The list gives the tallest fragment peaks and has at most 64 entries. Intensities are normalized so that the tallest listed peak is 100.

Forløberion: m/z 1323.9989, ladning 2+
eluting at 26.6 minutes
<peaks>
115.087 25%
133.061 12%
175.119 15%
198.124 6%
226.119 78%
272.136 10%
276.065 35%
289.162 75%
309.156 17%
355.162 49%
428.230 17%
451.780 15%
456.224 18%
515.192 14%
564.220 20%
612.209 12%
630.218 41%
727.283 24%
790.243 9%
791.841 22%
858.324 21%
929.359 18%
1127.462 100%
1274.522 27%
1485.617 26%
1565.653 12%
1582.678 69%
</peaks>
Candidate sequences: {"DC(cam)PQEC(cam)DC(cam)PPNFPTAMYC(cam)DNR": 0.99}
Mods: carbamidomethylation on C2, carbamidomethylation on C6, carbamidomethylation on C8 and carbamidomethylation on C18 | Elemental formula: C106H155N31O39S5 | Calculated monoisotopic mass: 2645.9702 Da | Mass error: +4.9 ppm | Explained intensity: 91% | Neutral mass: 2645.983 Da | Order taken from the database: D1-C2, P3-E5, D7-C8, P10-N11, P13-T14, C18-D19
Matched peaks:
<peaks>
115.087 25% [?]
133.061 12% [?]
175.119 15% [y1]
198.124 6% [internal PQ-CO]
226.119 78% [internal PQ]
272.136 10% [y2-NH3]
276.065 35% [b2]
289.162 75% [y2]
309.156 17% [internal PPN]
355.162 49% [internal PQE]
428.230 17% [?]
451.780 15% [?]
456.224 18% [internal PPNF]
515.192 14% [internal C(cam)PQE]
564.220 20% [y4]
612.209 12% [b5-H2O]
630.218 41% [b5]
727.283 24% [y5]
790.243 9% [b6]
791.841 22% [y13^2]
858.324 21% [y6]
929.359 18% [y7]
1127.462 100% [y9]
1274.522 27% [y10]
1485.617 26% [y12]
1565.653 12% [y13-NH3]
1582.678 69% [y13]
</peaks>

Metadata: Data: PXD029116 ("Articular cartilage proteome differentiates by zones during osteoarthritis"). Organism of origin: Homo sapiens. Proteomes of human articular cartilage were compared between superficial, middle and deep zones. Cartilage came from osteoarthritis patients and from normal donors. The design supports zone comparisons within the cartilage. Sample details: material: articular cartilage; extract: middle zone. Enzymatic digestion was performed using trypsin. The peptides were measured on Q Exactive.